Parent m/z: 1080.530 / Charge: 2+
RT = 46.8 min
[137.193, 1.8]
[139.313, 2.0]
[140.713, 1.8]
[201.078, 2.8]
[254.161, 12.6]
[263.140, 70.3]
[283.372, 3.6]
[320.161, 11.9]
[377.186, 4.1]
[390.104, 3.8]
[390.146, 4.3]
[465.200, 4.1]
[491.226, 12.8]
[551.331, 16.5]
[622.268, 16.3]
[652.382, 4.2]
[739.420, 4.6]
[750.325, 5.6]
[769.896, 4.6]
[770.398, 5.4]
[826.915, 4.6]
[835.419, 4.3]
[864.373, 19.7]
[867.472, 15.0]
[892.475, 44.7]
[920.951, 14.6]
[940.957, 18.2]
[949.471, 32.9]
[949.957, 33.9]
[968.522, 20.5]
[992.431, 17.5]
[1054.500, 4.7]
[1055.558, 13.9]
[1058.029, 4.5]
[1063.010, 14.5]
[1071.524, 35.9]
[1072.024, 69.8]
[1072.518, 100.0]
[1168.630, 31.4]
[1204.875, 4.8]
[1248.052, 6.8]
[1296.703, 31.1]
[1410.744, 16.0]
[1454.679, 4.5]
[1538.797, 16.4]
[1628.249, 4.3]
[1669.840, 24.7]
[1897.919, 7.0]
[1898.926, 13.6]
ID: RPPSITSQTSLQNQMNGGPF
Confidence: 99%
Modified residues: none
Explained intensity: 82%
Source protein: Abl interactor 2 (ABI2, Q9NYB9)
Residues: 373-392
Protein's organism: Homo sapiens
Assignments:
[137.193, 1.8] (n/a)
[139.313, 2.0] (n/a)
[140.713, 1.8] (n/a)
[201.078, 2.8] (n/a)
[254.161, 12.6] (b2)
[263.140, 70.3] (y2)
[283.372, 3.6] (n/a)
[320.161, 11.9] (y3)
[377.186, 4.1] (y4)
[390.104, 3.8] (n/a)
[390.146, 4.3] (n/a)
[465.200, 4.1] (n/a)
[491.226, 12.8] (y5)
[551.331, 16.5] (b5)
[622.268, 16.3] (y6)
[652.382, 4.2] (b6)
[739.420, 4.6] (b7)
[750.325, 5.6] (y7)
[769.896, 4.6] (b14 2+)
[770.398, 5.4] (b14 2+ iso1)
[826.915, 4.6] (b15-NH3 2+)
[835.419, 4.3] (b15 2+)
[864.373, 19.7] (y8)
[867.472, 15.0] (b8)
[892.475, 44.7] (n/a)
[920.951, 14.6] (b17 2+)
[940.957, 18.2] (b18-NH3 2+)
[949.471, 32.9] (b18 2+)
[949.957, 33.9] (n/a)
[968.522, 20.5] (b9)
[992.431, 17.5] (y9)
[1054.500, 4.7] (n/a)
[1055.558, 13.9] (b10)
[1058.029, 4.5] (n/a)
[1063.010, 14.5] (n/a)
[1071.524, 35.9] (precursor-H2O 2+)
[1072.024, 69.8] (precursor-NH3 2+)
[1072.518, 100.0] (precursor-NH3 2+ iso1)
[1168.630, 31.4] (b11)
[1204.875, 4.8] (n/a)
[1248.052, 6.8] (n/a)
[1296.703, 31.1] (b12)
[1410.744, 16.0] (b13)
[1454.679, 4.5] (n/a)
[1538.797, 16.4] (b14)
[1628.249, 4.3] (n/a)
[1669.840, 24.7] (b15)
[1897.919, 7.0] (b18)
[1898.926, 13.6] (b18 iso1)

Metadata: The sample material stems from Homo sapiens. Fragmentation was carried out by HCD.